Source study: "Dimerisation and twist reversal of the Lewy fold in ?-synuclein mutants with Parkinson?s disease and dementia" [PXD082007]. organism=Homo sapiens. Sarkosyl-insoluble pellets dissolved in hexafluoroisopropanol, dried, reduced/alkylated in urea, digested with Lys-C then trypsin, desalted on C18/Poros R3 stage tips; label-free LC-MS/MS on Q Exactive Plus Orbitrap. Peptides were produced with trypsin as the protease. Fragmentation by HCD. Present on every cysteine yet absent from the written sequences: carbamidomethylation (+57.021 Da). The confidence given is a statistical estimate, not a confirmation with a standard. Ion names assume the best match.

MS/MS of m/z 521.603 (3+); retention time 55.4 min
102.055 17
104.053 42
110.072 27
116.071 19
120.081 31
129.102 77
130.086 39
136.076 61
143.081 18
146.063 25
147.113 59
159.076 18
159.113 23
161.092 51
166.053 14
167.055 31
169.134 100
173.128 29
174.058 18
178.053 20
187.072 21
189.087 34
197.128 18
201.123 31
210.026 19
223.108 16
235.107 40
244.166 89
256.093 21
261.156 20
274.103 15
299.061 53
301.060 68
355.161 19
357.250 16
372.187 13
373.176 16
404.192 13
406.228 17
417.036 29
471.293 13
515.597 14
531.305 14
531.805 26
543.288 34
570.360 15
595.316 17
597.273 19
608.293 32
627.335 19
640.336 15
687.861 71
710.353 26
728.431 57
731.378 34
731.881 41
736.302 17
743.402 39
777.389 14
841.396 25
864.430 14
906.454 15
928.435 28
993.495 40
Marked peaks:
147.113 → y1 +K
244.166 → y2 +P
357.250 → y3 +L
471.293 → y4 +N
570.360 → y5 +V
728.431 → y7 +SA
687.861 → y13++
731.378 → y14++ +S
189.087 → b2 +TS
736.302 → b7
129.102 → y1-H2O
130.086 → y1-NH3
161.092 → a2
515.597 → precursor-H2O+++
372.187 → int SAVN
731.881 → y14++ 13C
Top hit: TSGSRCSVSAVNLPK
Estimated confidence: 99%
Mods: only the fixed ones; Chemical formula: C63H111N21O23S; Matched intensity: 33%; Backbone bonds with an ion: 9 of 14; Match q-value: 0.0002; Protein match: MAP7 domain-containing protein 1 (MAP7D1, Q3KQU3); Measured neutral mass: 1561.787 Da; Stretches of unproven order: G3-S7, S9-A10